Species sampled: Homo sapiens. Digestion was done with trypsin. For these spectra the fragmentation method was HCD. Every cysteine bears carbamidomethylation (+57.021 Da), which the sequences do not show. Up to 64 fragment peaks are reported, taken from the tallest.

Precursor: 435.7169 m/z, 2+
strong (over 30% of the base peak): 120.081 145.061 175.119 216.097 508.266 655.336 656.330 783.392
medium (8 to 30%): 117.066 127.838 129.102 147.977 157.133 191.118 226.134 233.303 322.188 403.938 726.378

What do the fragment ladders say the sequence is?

For the precursor at m/z 435.7169 in charge state 2+, the neutral mass is 869.419 Da.

Beginning at water plus a proton (19.018), read the y ions from the C-terminus:
y1 175.119: +156.101 = R
y2 322.188: +147.069 = F
y3 508.266: +186.078 = W
y4 655.336: +147.070 = F
y5 726.378: +71.042 = A
y6 783.392: +57.014 = G
Step from the last y ion to MH+: 87.03 = S

b series, read from the N-terminus, beginning at a proton (1.007):
b2 145.061: +144.054 = a gap that could be G + S
b3 216.097: +71.036 = A

The peptide in the match is SGAFWFR, at 869.418 Da by calculation.

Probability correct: 0.99
Fragment matches:
| m/z | ion |
|---|---|
| 117.066 | a2 |
| 120.081 | Imm-F |
| 145.061 | b2 |
| 175.119 | y1 |
| 216.097 | b3 |
| 322.188 | y2 |
| 508.266 | y3 |
| 655.336 | y4 |
| 726.378 | y5 |
| 783.392 | y6 |